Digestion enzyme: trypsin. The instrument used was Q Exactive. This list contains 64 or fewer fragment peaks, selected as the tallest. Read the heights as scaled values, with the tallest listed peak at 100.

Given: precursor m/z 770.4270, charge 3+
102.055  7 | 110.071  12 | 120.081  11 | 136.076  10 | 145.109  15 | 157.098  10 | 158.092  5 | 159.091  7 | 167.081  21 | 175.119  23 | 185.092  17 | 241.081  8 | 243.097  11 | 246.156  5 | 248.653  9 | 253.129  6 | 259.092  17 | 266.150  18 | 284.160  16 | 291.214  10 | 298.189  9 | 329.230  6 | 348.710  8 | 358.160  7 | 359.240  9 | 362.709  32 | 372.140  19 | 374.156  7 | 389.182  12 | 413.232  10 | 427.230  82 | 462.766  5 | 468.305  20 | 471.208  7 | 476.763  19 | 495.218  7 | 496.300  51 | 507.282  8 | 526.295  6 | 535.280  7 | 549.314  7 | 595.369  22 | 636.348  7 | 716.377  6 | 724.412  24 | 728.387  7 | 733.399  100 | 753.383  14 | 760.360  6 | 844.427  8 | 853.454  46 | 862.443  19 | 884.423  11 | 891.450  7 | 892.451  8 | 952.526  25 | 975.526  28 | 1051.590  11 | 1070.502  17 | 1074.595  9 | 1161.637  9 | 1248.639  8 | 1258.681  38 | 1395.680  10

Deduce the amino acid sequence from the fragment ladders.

Precursor record: m/z 770.4270 | charge 3+ | neutral mass 2308.259 Da.

Reading the y ions from the C-terminus, with water plus a proton (19.018) as the start:
y1 175.119: +156.101 = R
y 549.314: +374.195 = unidentified residues
y 636.348: +87.034 = S
y 733.399: +97.051 = P
y 862.443: +129.044 = E
y 975.526: +113.083 = L/I
y 1074.595: +99.069 = V
y 1161.637: +87.042 = S
y 1258.681: +97.044 = P
Delta mass, final y ion to intact peptide (MH+): 1050.59 = unidentified residues

We read the b series from the N-terminus, starting from a proton (1.007):
b1 246.156: +245.149 = T with the terminal +144.10
b2 359.240: +113.084 = L/I
b3 496.300: +137.060 = H
b4 595.369: +99.069 = V
b5 724.412: +129.043 = E
b6 853.454: +129.042 = E
b7 952.526: +99.072 = V
b8 1051.590: +99.064 = V

Putting the steps together: [+144.1021]-TLHVEEVVPSVLEPS<374.195>R. This is not a full sequence. L = Leu or Ile.

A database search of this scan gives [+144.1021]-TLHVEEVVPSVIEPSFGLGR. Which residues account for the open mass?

FGLG accounts for the 374.195 gap (calc. 374.195).
Peptide mass: 2308.255 Da (calculated).

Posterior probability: 99%
Peak assignments: 175.119 = y1, 549.314 = y5, 636.348 = y6, 733.399 = y7, 862.443 = y8, 975.526 = y9, 1074.595 = y10, 1161.637 = y11, 1258.681 = y12, 246.156 = b1, 359.240 = b2, 496.300 = b3, 248.653 = b3 2+, 595.369 = b4, 298.189 = b4 2+, 724.412 = b5, 362.709 = b5 2+, 853.454 = b6, 427.230 = b6 2+, 952.526 = b7, 476.763 = b7 2+, 1051.590 = b8, 526.295 = b8 2+, 158.092 = y1-NH3, 716.377 = y7-NH3, 844.427 = y8-H2O, 468.305 = a3, 157.098 = int PS-CO, 167.081 = int PS-H2O, 185.092 = int PS, 241.081 = int EE-H2O, 259.092 = int EE, 266.150 = int VPS-H2O, 284.160 = int VPS, 358.160 = int VEE, 389.182 = int PSFG, 495.218 = int HVEE, 102.055 = imm E, 110.071 = imm H, 120.081 = imm F, 145.109 = intact tag